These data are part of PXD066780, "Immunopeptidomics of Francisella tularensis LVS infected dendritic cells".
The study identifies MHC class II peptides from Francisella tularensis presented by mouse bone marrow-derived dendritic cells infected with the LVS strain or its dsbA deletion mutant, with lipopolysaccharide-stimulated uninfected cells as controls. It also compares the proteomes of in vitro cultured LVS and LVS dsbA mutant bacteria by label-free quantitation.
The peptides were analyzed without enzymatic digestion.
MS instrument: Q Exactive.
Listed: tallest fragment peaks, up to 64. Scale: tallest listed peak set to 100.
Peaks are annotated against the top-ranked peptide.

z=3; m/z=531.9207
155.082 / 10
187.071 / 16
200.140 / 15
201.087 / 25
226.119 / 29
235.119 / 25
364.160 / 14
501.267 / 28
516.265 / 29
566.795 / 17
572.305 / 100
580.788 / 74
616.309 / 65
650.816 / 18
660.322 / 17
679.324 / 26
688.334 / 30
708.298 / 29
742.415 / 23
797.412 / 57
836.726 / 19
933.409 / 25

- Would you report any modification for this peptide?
  No, nothing to report.

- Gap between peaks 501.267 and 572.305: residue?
  The observed gap, 71.038, agrees with the residue mass of alanine (A), 71.037.

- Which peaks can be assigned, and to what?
  187.071: internal-GE, 200.140: b(2)+, 201.087: y(2)-H2O+, 226.119: internal-PQ, 235.119: internal-PH, 364.160: internal-PHE, 501.267: b(5)+, 516.265: b(10)++, 572.305: b(6)+, 580.788: b(11)++, 616.309: b(12)++, 650.816: b(13)-H2O++, 679.324: b(14)-H2O++, 688.334: b(14)++, 797.412: b(8)+

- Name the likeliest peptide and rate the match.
  KATEAAPQPHEASGEA
Match probability: 0.99

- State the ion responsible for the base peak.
  m/z: 572.305 | Ion: b(6)+ | Description: the first 6 residues (KATEAA), charge 1+